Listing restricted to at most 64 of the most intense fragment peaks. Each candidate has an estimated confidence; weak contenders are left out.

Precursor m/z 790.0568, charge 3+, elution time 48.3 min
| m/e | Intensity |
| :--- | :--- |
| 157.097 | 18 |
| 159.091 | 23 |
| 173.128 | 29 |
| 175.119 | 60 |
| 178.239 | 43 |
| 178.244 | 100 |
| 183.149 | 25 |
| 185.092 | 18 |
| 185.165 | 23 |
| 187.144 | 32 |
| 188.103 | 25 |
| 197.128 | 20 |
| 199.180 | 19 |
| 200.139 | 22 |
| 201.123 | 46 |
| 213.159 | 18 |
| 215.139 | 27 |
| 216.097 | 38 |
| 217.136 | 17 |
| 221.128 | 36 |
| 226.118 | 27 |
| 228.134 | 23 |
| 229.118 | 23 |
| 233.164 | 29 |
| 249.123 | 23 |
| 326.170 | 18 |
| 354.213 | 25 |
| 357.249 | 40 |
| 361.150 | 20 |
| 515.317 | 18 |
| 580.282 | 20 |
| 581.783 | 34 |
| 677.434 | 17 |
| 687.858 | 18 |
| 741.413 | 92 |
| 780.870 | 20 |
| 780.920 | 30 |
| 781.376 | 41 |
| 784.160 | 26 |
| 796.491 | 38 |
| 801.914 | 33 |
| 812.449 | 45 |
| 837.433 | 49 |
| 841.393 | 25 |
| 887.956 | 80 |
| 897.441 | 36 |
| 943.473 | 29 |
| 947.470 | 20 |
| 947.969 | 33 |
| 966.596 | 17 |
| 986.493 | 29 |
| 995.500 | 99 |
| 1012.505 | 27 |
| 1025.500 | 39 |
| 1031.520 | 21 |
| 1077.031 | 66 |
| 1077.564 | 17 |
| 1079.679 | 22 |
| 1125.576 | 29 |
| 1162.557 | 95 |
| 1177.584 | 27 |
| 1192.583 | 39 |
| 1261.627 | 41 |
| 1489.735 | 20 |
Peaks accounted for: y1+ = 175.119, y8+ = 897.441, y9+ = 1025.500, y10+ = 1162.557, y10++ = 581.783, y11+ = 1261.627, y12++ = 687.858, y13+ = 1489.735, y14++ = 801.914, y15++ = 837.433, y16++ = 887.956, y18++ = 995.500, y19++ = 1077.031, b2+ = 216.097, y17-NH3++ = 943.473, y18-H2O++ = 986.493, b3-H2O+ = 361.150, a2+ = 188.103
Leading candidate: NTYSQTALDIVHQFTTSQASR
ID confidence: 99%
Modified residues: none
Chemical formula: C101H158N30O36
Error: +1.3 ppm
Backbone bonds with an ion: 12 of 20
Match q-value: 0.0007
From protein: Caskin-1 (CASKIN1, Q8WXD9)
Residues: 251-271
Species: Homo sapiens
Measured neutral mass: 2367.149 Da

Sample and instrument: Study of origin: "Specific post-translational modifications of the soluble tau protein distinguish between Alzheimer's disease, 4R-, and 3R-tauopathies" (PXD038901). In terms of species, the sample is from Homo sapiens. For digestion, trypsin was used. Peptides were fragmented with HCD and the spectra were recorded on Orbitrap Fusion Lumos.